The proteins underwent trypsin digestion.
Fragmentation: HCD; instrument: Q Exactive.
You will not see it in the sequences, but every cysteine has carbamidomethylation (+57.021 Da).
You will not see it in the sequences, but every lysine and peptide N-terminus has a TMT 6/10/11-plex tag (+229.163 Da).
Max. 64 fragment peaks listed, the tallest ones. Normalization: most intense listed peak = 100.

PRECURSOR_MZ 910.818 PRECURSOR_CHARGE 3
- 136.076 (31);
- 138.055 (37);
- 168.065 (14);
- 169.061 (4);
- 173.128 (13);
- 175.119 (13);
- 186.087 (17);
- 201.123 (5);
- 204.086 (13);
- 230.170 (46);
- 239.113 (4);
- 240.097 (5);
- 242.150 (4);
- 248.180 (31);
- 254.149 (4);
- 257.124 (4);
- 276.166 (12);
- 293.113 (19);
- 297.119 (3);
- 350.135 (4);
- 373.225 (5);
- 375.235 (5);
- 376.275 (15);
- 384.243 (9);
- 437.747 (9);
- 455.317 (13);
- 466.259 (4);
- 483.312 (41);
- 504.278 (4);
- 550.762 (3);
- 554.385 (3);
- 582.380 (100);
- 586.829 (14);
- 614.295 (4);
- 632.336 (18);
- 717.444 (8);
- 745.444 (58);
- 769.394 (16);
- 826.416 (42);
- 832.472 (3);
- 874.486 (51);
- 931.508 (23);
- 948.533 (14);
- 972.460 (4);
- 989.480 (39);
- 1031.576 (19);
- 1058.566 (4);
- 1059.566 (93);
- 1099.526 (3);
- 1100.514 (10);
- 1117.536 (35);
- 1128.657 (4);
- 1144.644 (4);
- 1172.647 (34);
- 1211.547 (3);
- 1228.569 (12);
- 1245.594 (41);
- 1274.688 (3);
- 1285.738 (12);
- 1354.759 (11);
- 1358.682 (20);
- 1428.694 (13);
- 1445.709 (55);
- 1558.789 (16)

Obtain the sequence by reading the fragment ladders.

At charge 3+, a precursor m/z of 910.818 gives a neutral mass of 2729.432 Da.

From a start of water plus a proton (19.018), the y ions read from the C-terminal end:
y1 175.119: +156.101 = R
y2 276.166: +101.047 = T
y3 375.235: +99.069 = V
y4 504.278: +129.043 = E
y5 632.336: +128.058 = Q
y6 769.394: +137.058 = H
y7 826.416: +57.022 = G
y8 989.480: +163.064 = Y
y9 1117.536: +128.056 = Q
y10 1245.594: +128.058 = Q
y11 1358.682: +113.088 = L/I
y12 1445.709: +87.027 = S
y13 1558.789: +113.080 = L/I
Subtract the last y ion from the whole peptide (MH+): 1171.65 = residues not identified by this step

The b series goes from the N-terminus, and its starting value is a proton (1.007):
b2 384.243: +383.236 = a mass that would fit G + P, after taking off the terminal +229.16
b3 483.312: +99.069 = V
b4 582.380: +99.068 = V
b5 745.444: +163.064 = Y
b6 874.486: +129.042 = E
b7 931.508: +57.022 = G
b8 1059.566: +128.058 = Q
b9 1172.647: +113.081 = L/I
b10 1285.738: +113.091 = L/I

These steps get as far as [gap 383.236]VVYEGQLLSLQQYGHQEVTR, leaving the gaps open. Any L could be I.

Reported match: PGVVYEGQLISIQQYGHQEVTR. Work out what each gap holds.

Gap 383.236 -> (tmt)-PG (383.237)
Whole peptide: calculated 2729.434 Da, measured 2729.432.

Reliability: high, 99%
Marked peaks:
ion	m/z
Y immonium	136.076
IS-CO internal	173.128
y1	175.119
GQ internal	186.087
IS internal	201.123
intact tag	230.170
QL internal	242.150
QQ internal	257.124
y2	276.166
YE internal	293.113
YEG internal	350.135
y3	375.235
b2	384.243
a3	455.317
b3	483.312
y4	504.278
y9-NH3^2+	550.762
a4	554.385
b4	582.380
y10-H2O^2+	614.295
y5	632.336
a5	717.444
b5	745.444
y6	769.394
y7	826.416
b6	874.486
b7	931.508
y8-NH3	972.460
y8	989.480
a8	1031.576
b8	1059.566
y9-H2O	1099.526
y9-NH3	1100.514
y9	1117.536
b9	1172.647
y10-NH3	1228.569
y10	1245.594
b10	1285.738
b11-H2O	1354.759
y11	1358.682
y12-NH3	1428.694
y12	1445.709
y13	1558.789